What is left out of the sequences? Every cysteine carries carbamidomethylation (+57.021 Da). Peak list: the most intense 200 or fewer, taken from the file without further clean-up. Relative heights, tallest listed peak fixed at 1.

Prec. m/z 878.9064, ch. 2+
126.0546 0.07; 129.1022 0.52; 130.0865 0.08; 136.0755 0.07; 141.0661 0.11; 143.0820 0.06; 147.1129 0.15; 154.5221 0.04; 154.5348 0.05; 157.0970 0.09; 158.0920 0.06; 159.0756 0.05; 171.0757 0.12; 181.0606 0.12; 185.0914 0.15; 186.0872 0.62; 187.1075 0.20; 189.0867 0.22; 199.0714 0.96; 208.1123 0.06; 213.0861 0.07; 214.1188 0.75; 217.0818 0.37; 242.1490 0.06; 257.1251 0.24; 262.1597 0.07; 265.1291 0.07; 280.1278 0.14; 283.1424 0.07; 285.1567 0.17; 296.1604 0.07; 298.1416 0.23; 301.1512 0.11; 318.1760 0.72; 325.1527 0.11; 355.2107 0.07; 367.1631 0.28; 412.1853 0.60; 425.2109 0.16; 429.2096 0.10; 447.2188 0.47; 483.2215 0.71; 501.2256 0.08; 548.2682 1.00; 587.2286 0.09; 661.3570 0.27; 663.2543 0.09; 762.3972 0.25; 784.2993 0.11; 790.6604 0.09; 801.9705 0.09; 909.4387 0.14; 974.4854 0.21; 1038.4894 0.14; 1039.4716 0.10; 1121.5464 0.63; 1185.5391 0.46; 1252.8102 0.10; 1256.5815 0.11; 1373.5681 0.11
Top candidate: ESVNAAFEM(+15.99)TLTEGNK
Est. probability: 0.99
Modifications: oxidation on M9; Calculated mass: 1755.7985 Da; Error: -0.2 ppm; Intensity explained: 77%; Bond coverage: 11 of 15; Source protein: Enoyl-CoA hydratase, mitochondrial (Echs1, Q8BH95); Species: Mus musculus; Observed mass: 1755.798 Da
Fragment matches: 548.2682 is y5, 199.0714 is b2-H2O, 214.1188 is int VN, 318.1760 is y3, 483.2215 is b5-H2O, 1121.5464 is y10-CH4SO, 186.0872 is int NA, 412.1853 is b4-H2O, 129.1022 is y1-H2O, 447.2188 is y4, 1185.5391 is y10, 217.0818 is b2, 661.3570 is y6, 762.3972 is y7, 257.1251 is int NAA, 298.1416 is b3-H2O, 189.0867 is a2, 187.1075 is int SV, 285.1567 is int VNA, 147.1129 is y1, 909.4387 is y8, 1038.4894 is y9, 301.1512 is y3-NH3, 1256.5815 is y11, 429.2096 is y4-H2O, 501.2256 is b5, 130.0865 is y1-NH3, 158.0920 is int NA-CO, 143.0820 is int AA

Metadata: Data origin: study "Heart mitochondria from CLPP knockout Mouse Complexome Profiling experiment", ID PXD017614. Source organism: Mus musculus. Sample conditions: material: heart mitochondria; extract: digitonin, BN-PAGE gel slices. Protein digestion was performed with trypsin. The instrument used was Q Exactive. Multiply charged fragments may be listed at their singly charged m/z, since the data were charge-deconvoluted.